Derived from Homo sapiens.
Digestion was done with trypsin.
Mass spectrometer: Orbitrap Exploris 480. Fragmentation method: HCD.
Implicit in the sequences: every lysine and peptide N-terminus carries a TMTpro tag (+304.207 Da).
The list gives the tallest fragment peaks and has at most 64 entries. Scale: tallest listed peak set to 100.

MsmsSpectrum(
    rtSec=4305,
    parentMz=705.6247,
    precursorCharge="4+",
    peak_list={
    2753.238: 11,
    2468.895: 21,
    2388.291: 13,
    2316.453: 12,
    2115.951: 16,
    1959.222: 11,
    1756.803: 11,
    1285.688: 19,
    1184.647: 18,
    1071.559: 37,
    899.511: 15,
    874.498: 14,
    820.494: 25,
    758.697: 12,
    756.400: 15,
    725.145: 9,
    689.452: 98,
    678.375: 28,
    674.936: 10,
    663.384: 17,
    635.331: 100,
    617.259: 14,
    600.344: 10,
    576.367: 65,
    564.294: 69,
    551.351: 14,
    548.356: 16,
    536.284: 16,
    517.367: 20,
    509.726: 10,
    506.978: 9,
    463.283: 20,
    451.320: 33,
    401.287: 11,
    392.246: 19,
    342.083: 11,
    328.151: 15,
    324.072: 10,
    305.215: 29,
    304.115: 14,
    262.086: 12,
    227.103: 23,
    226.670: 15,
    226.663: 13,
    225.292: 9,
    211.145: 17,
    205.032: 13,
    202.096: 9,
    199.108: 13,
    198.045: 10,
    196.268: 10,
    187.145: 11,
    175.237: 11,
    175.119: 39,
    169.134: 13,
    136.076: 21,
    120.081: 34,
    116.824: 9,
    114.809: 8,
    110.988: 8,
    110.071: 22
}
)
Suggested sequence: TGILMLNM(+15.99)GGPETLGDVHDFLLR
Certainty: 0.98
Other possibilities: none in contention
Formula: C118[13C]7H204N30[15N]2O37S2
Precursor mass error: +0.5 ppm
Intensity explained: 42%
Bonds covered: 13 of 22
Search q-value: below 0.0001
Protein's organism: Homo sapiens
Order not fixed by the main ion series: T1-G2, L6-G10, P11-E12, G15-D16, V17-H18
Peak labels: immonium H 110.07; immonium F 120.08; y1 175.12; int. M(+15.99)GG 262.09; tag ion 305.22; int. PET 328.15; y3 401.29; b2 463.28; y9++ 536.28; y4 548.36; b3 576.37; y5 663.38; b4 689.45; y13++ 756.40; b5 820.49; y7 899.51; y9 1071.56; y10 1184.65; y11 1285.69